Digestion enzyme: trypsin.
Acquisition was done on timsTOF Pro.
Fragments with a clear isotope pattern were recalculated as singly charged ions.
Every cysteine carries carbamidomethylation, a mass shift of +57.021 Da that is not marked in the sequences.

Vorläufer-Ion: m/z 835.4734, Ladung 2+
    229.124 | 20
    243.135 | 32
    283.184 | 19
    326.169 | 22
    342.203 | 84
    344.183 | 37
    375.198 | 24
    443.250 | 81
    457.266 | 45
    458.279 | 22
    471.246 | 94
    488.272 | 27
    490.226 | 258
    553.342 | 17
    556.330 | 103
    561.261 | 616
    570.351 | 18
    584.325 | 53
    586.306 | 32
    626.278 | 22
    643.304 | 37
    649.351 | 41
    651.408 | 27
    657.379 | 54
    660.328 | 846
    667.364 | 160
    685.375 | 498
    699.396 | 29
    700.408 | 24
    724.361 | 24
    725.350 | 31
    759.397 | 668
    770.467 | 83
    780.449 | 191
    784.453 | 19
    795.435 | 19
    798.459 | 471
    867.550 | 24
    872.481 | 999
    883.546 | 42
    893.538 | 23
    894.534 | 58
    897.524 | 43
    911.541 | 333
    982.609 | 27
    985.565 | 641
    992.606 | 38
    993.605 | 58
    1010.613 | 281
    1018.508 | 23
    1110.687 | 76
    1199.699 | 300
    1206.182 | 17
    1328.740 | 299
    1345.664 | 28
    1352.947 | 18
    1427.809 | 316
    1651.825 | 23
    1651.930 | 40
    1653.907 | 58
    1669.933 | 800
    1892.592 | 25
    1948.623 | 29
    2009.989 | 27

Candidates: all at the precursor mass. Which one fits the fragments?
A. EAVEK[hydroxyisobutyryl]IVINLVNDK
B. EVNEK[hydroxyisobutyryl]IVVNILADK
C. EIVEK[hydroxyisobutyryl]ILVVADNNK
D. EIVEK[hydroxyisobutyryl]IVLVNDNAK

Candidate C. Matched b and y ions per candidate: 0 for A, 0 for B, 17 for C and 14 for D.

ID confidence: 0.90
Interpreted peaks: 243.135 = b2 | 326.169 = int(EK[hydroxyisobutyryl]-H2O) | 342.203 = b3 | 344.183 = int(EK[hydroxyisobutyryl]) | 375.198 = y3 | 443.250 = a4 | 457.266 = int(EK[hydroxyisobutyryl]I) | 471.246 = b4 | 490.226 = y4 | 556.330 = int(IVEK[hydroxyisobutyryl]) | 561.261 = y5 | 570.351 = int(EK[hydroxyisobutyryl]IL) | 643.304 = y6-NH3 | 657.379 = a5 | 660.328 = y6 | 667.364 = b5-H2O | 685.375 = b5 | 759.397 = y7 | 770.467 = a6 | 780.449 = b6-H2O | 798.459 = b6 | 872.481 = y8 | 883.546 = a7 | 893.538 = b7-H2O | 911.541 = b7 | 985.565 = y9 | 992.606 = b8-H2O | 1010.613 = b8 | 1199.699 = y10 | 1328.740 = y11 | 1427.809 = y12 | 1669.933 = prec